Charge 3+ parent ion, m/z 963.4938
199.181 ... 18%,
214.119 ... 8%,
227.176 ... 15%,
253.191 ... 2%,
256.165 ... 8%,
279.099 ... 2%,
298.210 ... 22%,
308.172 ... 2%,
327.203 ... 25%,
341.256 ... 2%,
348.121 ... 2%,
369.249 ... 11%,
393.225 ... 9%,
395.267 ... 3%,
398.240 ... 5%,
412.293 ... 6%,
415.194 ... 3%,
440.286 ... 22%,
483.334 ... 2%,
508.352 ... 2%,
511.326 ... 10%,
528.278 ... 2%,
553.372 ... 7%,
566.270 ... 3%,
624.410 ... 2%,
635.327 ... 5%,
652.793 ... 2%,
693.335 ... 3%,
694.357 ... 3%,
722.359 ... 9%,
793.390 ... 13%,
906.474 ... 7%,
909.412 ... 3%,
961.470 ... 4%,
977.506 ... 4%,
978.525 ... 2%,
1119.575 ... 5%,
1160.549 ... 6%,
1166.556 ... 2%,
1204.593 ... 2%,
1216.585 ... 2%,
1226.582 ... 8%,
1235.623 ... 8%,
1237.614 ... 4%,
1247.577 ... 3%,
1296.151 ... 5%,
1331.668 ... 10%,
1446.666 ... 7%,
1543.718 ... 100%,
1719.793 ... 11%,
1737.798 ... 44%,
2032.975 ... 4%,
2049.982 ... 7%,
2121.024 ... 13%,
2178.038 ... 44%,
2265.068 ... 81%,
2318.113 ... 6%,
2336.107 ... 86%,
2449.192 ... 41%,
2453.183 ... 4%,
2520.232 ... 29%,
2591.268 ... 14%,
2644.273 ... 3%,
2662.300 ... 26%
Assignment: IIAAALASGAQAIH(cam)PGYGFLSENADFAR
How sure: 0.90
Formula: C130H198N36O39; Theoretical neutral mass: 2887.4617 Da; Mass error: -0.7 ppm; Matched intensity: 85%; Backbone bonds with an ion: 17 of 27; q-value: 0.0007; Measured neutral mass: 2887.460 Da; Stretches of unproven order: A12-I13, G16-Y17, G18-L20, S21-E22, N23-D25, F26-R28
Peak annotations:
199.181 ... 18% = a2,
214.119 ... 8% = int AAA,
227.176 ... 15% = b2,
253.191 ... 2% = ?,
256.165 ... 8% = int IAA,
279.099 ... 2% = ?,
298.210 ... 22% = b3,
308.172 ... 2% = int IH(cam),
327.203 ... 25% = int IAAA,
341.256 ... 2% = a4,
348.121 ... 2% = ?,
369.249 ... 11% = b4,
393.225 ... 9% = y3,
395.267 ... 3% = ?,
398.240 ... 5% = ?,
412.293 ... 6% = a5,
415.194 ... 3% = ?,
440.286 ... 22% = b5,
483.334 ... 2% = ?,
508.352 ... 2% = ?,
511.326 ... 10% = ?,
528.278 ... 2% = ?,
553.372 ... 7% = b6,
566.270 ... 3% = ?,
624.410 ... 2% = b7,
635.327 ... 5% = ?,
652.793 ... 2% = ?,
693.335 ... 3% = y6,
694.357 ... 3% = ?,
722.359 ... 9% = ?,
793.390 ... 13% = ?,
906.474 ... 7% = ?,
909.412 ... 3% = y8,
961.470 ... 4% = y17++,
977.506 ... 4% = ?,
978.525 ... 2% = ?,
1119.575 ... 5% = ?,
1160.549 ... 6% = ?,
1166.556 ... 2% = ?,
1204.593 ... 2% = ?,
1216.585 ... 2% = y23-NH3++,
1226.582 ... 8% = y11,
1235.623 ... 8% = ?,
1237.614 ... 4% = ?,
1247.577 ... 3% = ?,
1296.151 ... 5% = ?,
1331.668 ... 10% = y26++,
1446.666 ... 7% = y13,
1543.718 ... 100% = y14,
1719.793 ... 11% = y15-H2O,
1737.798 ... 44% = y15,
2032.975 ... 4% = ?,
2049.982 ... 7% = y18,
2121.024 ... 13% = y19,
2178.038 ... 44% = y20,
2265.068 ... 81% = y21,
2318.113 ... 6% = y22-H2O,
2336.107 ... 86% = y22,
2449.192 ... 41% = y23,
2453.183 ... 4% = ?,
2520.232 ... 29% = y24,
2591.268 ... 14% = y25,
2644.273 ... 3% = y26-H2O,
2662.300 ... 26% = y26

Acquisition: Origin (species): Pseudomonas aeruginosa BWHPSA046. Conditions of this sample: strain: PAO1; material: total cell lysate; extract: streptavidin enrichment of desthiobiotin-clicked proteins. Peptides were produced with trypsin as the protease. MS used: Q Exactive Plus. Fragments with a clear isotope pattern were recalculated as singly charged ions.